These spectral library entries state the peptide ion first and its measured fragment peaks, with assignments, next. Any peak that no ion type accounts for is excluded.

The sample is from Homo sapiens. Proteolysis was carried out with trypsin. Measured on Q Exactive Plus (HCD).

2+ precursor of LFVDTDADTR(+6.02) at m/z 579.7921
181.140 15 y1
233.165 100 a2
261.159 53 b2
282.185 95 y2
468.252 21 y4
583.280 10 y5
684.327 47 y6
799.353 82 y7
898.422 98 y8
1045.493 20 y9
Probability: 99%

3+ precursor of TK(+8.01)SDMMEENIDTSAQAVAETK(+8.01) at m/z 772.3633
161.092 8 internal TS-CO
171.077 14 internal TS-H2O
189.088 13 internal TS
200.104 17 internal AQ
217.082 16 internal DT
220.154 11 b2-H2O
226.083 14 internal EN-H2O
238.165 41 b2
241.082 10 internal EE-H2O
244.094 13 internal EN
256.174 63 y2
259.094 12 internal EE
261.090 12 internal ME
334.108 10 internal SDM
367.207 21 y3-H2O
368.708 10 y7-H2O^2
385.219 20 y3
390.135 9 internal MEE
440.223 16 b4
456.255 81 y4
465.145 12 internal SDMM
537.724 15 b9^2
555.325 50 y5
571.262 20 b5
626.366 72 y6
651.786 8 b11^2
652.283 9 b11^2 isotope
702.304 40 b6
736.404 15 y7-H2O
737.399 32 y7-NH3
813.336 10 b7-H2O
825.456 63 y8
831.345 31 b7
912.483 60 y9
960.383 34 b8
1013.534 65 y10
1056.440 14 b9-H2O
1057.416 18 b9-NH3
1074.435 74 b9
1110.542 30 y11-H2O
1128.561 100 y11
1187.521 13 b10
1241.644 12 y12
1302.538 13 b11
Probability: 99%

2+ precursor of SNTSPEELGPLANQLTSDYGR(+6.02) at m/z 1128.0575
158.093 4 internal AN-CO
181.139 4 y1
186.088 3 internal AN
199.108 4 internal PE-CO
202.083 11 b2
227.102 12 internal PE
238.161 10 y2
285.121 8 b3-H2O
303.131 7 b3
356.146 28 internal PEE
372.150 14 b4-H2O
401.225 24 y3
443.179 5 internal SPEE
469.231 14 internal PEEL
516.252 5 y4
526.250 3 internal PEELG
603.284 14 y5
670.851 5 y12^2
704.332 22 y6
727.293 5 b7-H2O
745.307 4 b7
817.421 11 y7
840.375 6 b8-H2O
841.359 9 b8-NH3
858.386 4 b8
897.394 4 b9-H2O
898.390 4 b9-NH3
924.476 4 y17-H2O^2
924.965 7 y17-NH3^2
933.477 17 y17^2
933.972 25 y17^2 isotope
945.473 11 y8
1059.517 27 y9
1130.559 22 y10
1243.642 4 y11
1340.693 51 y12
1397.716 100 y13
1510.801 26 y14
1639.849 11 y15
1768.877 4 y16
1865.937 29 y17
1952.956 4 y18
Probability: 90%

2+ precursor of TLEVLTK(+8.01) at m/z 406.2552
86.096 19 Imm-L/I
102.055 2 Imm-E
137.117 6 y1-H2O
155.127 10 y1
187.144 100 a2
197.129 2 b2-H2O
201.123 4 internal EV-CO
211.108 1 internal EV-H2O
213.160 1 internal VL
215.139 19 b2
229.118 9 internal EV
238.165 4 y2-H2O
243.134 4 internal LE
256.175 24 y2
324.192 2 internal LEV-H2O
326.171 1 b3-H2O
342.202 7 internal LEV
344.181 3 b3
351.248 1 y3-H2O
355.731 2 y6^2
369.259 13 y3
425.240 3 b4-H2O
443.251 3 b4
468.328 10 y4
579.361 9 y5-H2O
597.370 36 y5
710.454 9 y6
Probability: 99%